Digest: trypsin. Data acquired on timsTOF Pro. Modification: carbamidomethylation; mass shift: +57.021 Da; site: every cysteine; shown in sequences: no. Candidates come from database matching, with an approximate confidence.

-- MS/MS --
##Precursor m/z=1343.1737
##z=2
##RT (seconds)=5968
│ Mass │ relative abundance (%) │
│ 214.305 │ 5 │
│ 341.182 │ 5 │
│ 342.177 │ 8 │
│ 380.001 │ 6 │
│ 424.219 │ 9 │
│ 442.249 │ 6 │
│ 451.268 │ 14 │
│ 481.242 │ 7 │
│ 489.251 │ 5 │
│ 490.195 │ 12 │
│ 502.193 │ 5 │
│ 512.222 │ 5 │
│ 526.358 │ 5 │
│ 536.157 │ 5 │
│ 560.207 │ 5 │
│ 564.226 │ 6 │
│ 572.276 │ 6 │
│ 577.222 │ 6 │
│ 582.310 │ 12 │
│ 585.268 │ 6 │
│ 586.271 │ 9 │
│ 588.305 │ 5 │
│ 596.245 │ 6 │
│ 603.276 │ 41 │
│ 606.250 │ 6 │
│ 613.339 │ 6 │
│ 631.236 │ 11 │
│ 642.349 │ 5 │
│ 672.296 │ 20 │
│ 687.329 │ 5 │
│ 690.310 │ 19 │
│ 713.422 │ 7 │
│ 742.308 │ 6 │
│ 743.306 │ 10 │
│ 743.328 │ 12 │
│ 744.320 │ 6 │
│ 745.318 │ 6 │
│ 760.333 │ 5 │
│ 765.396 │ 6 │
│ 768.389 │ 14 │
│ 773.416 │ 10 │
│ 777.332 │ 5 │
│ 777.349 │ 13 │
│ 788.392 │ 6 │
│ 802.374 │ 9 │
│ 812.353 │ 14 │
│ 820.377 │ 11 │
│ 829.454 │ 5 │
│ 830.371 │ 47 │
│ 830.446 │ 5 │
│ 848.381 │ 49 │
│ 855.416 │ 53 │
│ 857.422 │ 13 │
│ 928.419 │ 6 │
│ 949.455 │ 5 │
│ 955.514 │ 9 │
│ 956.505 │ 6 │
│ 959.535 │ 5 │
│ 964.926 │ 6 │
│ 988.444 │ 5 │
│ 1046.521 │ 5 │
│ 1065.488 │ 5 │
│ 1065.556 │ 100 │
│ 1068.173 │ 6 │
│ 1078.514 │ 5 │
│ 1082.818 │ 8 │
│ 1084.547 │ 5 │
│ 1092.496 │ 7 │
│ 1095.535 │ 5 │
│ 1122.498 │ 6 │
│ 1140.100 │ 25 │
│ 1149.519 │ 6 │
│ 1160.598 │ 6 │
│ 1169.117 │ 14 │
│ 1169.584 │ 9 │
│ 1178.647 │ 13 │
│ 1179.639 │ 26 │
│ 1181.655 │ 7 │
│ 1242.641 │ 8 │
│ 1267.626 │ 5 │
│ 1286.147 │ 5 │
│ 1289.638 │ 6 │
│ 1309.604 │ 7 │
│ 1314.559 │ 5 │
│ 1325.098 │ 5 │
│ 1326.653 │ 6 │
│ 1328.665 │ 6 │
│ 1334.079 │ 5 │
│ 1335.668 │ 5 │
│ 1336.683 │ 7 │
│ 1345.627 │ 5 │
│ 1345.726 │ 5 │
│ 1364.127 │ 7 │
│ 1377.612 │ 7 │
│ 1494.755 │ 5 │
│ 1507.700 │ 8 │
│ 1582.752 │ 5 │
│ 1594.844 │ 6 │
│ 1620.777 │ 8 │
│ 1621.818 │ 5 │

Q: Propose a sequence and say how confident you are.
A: DSFGPVSSAPFGSASILPISWMYIR, probability 99%

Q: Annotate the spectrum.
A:
1065.56  y8
855.42  y6
848.38  b9
830.37  b9-H2O
603.28  b6
1140.10  y21++
672.30  b7-H2O
690.31  b7
451.27  y3
768.39  y5
1178.65  y9
777.35  b8
582.31  y4
1620.78  b17
1507.70  b16
1092.50  b11
585.27  b6-H2O
1149.52  b12
341.18  internal-GPVS